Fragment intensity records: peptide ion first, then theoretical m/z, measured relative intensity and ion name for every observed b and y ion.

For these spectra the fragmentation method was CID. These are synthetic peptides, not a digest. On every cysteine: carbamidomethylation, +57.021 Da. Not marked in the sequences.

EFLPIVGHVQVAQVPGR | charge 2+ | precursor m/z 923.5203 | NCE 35
277.118 2 b2
329.193 22 y3
390.202 1 b3
428.262 8 y4
487.255 2 b4
496.782 1 b9++
545.809 2 y10++
556.320 7 y5
574.320 3 y11++
600.339 2 b5
623.854 5 y12++
627.357 15 y6
680.396 1 y13++
699.408 5 b6
726.426 8 y7
728.923 100 y14++
756.429 3 b7
759.427 1 b14++
785.465 13 y15++
836.464 1 b16++
854.484 24 y8
858.999 3 y16++
893.488 9 b8
953.553 15 y9
992.556 9 b9
1090.612 14 y10
1120.615 4 b10
1147.633 49 y11
1219.683 6 b11
1246.702 17 y12
1290.720 4 b12
1359.786 3 y13
1418.779 5 b13
1456.838 11 y14
1517.848 18 b14

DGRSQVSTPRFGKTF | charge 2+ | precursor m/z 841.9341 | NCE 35
542.778 2 b10++
544.247 1 b5
643.316 1 b6
708.871 4 b13++
730.348 1 b7
755.910 2 y13++
759.395 3 b14++
784.421 100 y14++
831.396 1 b8
852.473 4 y7
953.520 2 y8
1040.552 5 y9
1139.621 2 y10
1267.679 1 y11
1354.711 4 y12

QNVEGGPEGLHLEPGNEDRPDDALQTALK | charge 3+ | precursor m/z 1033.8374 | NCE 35
342.177 1 b3
487.761 2 y9++
614.338 74 y11++
616.307 2 b12++
671.852 7 y12++
673.424 2 y6
736.373 3 y13++
793.394 3 y14++
811.358 1 b8
821.905 1 y15++
868.380 1 b9
870.432 100 y16++
879.408 2 b17++
934.953 14 y17++
936.922 6 b18++
981.464 2 b10
991.495 15 y18++
1014.972 3 b19++
1060.024 15 y19++
1063.499 2 b20++
1116.566 2 y20++
1118.522 3 b11
1121.012 1 b21++
1145.077 21 y21++
1209.598 3 y22++
1214.044 8 b23++
1227.669 28 y11
1231.607 3 b12
1258.125 5 y23++
1270.586 1 b24++
1286.635 9 y24++
1315.146 20 y25++
1342.696 12 y12
1360.649 8 b13
1379.668 13 y26++
1429.202 8 y27++
1739.856 4 y16
1872.836 3 b18

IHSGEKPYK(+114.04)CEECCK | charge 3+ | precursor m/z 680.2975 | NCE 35
234.091 5 y3++
251.150 20 b2
307.143 1 y2
338.182 3 b3
467.174 3 y3
524.246 1 b5
564.218 2 y7++
577.801 2 b9++
596.217 4 y4
645.749 4 y8++
652.341 3 b6
657.817 2 b10++
694.276 4 y9++
725.259 3 y5
758.323 7 y10++
786.859 2 b12++
822.844 3 y11++
851.355 49 y12++
866.875 2 b13++
885.290 11 y6
894.871 100 y13++
946.890 3 b14++
963.401 1 y14++
1127.428 1 y7
1387.544 3 y9

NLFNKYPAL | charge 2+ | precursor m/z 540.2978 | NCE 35
203.139 2 y2
228.134 28 b2
296.179 100 y5++
300.192 32 y3
353.200 2 y6++
375.203 35 b3
390.706 2 b6++
426.734 10 y7++
439.232 23 b7++
463.255 13 y4
474.751 81 b8++
483.276 27 y8++
489.246 9 b4
591.350 11 y5
617.341 7 b5
705.393 39 y6
780.404 35 b6
852.461 95 y7
877.457 4 b7
948.494 12 b8

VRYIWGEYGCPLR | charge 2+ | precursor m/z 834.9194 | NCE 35
256.177 7 b2
288.203 2 y2
385.256 18 y3
419.240 7 b3
447.711 4 y7++
452.737 4 b7++
532.324 15 b4
534.269 2 b8++
545.286 7 y4
562.780 2 b9++
569.261 4 y9++
602.308 23 y5
625.803 4 y10++
642.795 2 b10++
691.322 6 b11++
707.335 7 y11++
718.404 17 b5
747.864 6 b12++
765.371 100 y6
775.425 16 b6
785.385 9 y12++
894.414 10 y7
904.468 89 b7
951.435 62 y8
1067.531 15 b8
1124.552 16 b9
1137.515 72 y9
1250.599 26 y10
1284.583 38 b10
1413.662 48 y11
1494.720 22 b12

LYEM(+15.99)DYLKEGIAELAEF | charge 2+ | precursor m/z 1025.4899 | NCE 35
295.129 2 y2
366.166 4 y3
406.197 2 b3
479.250 9 y4
553.233 3 b4
608.293 8 y5
610.332 2 y11++
629.787 1 b10++
668.260 8 b5
679.330 11 y6
686.329 3 b11++
721.847 5 b12++
749.377 2 y13++
786.369 35 b13++
792.414 3 y7
822.895 5 y14++
831.323 22 b6
842.911 28 b14++
849.435 9 y8
878.429 48 b15++
887.416 16 y15++
942.950 100 b16++
944.407 61 b7
968.948 2 y16++
978.478 11 y9
1072.502 11 b8
1106.573 32 y10
1201.545 21 b9
1219.657 13 y11
1258.566 9 b10
1371.650 36 b11
1382.720 5 y12
1442.687 26 b12
1497.747 4 y13
1571.730 29 b13
1644.783 4 y14
1684.814 14 b14
1755.851 10 b15

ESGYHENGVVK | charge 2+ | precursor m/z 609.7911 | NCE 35
246.181 24 y2
274.103 4 b3
345.250 2 y3
391.711 63 y7++
402.271 10 y4
409.159 12 b7++
437.167 3 b4
473.243 28 y8++
487.204 3 b9++
501.754 83 y9++
516.314 39 y5
536.738 9 b10++
545.270 76 y10++
574.226 23 b5
645.357 71 y6
703.268 14 b6
782.416 100 y7
817.311 6 b7
874.333 3 b8
945.479 9 y8
973.401 33 b9
1002.500 10 y9
1072.469 44 b10

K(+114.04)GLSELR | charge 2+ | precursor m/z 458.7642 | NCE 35
175.119 12 y1
288.203 100 y2
300.167 16 b2
337.695 2 y6++
413.251 42 b3
417.246 15 y3
500.283 8 b4
504.278 66 y4
617.362 54 y5
629.325 49 b5
674.383 41 y6
742.409 10 b6

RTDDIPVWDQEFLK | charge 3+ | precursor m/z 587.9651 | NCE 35
260.197 3 y2
301.151 2 b5++
332.687 1 y5++
349.677 44 b6++
390.200 2 y6++
399.211 16 b7++
407.265 7 y3
483.240 86 y7++
488.210 18 b4
492.251 20 b8++
536.308 8 y4
549.764 4 b9++
581.301 66 y9++
601.294 100 b5
613.794 4 b10++
637.843 1 y10++
664.366 14 y5
678.315 10 b11++
751.849 13 b12++
752.870 10 y12++
779.393 35 y6
797.415 66 b7
808.391 78 b13++
965.473 61 y7
983.495 2 b8
1064.541 5 y8
1161.594 5 y9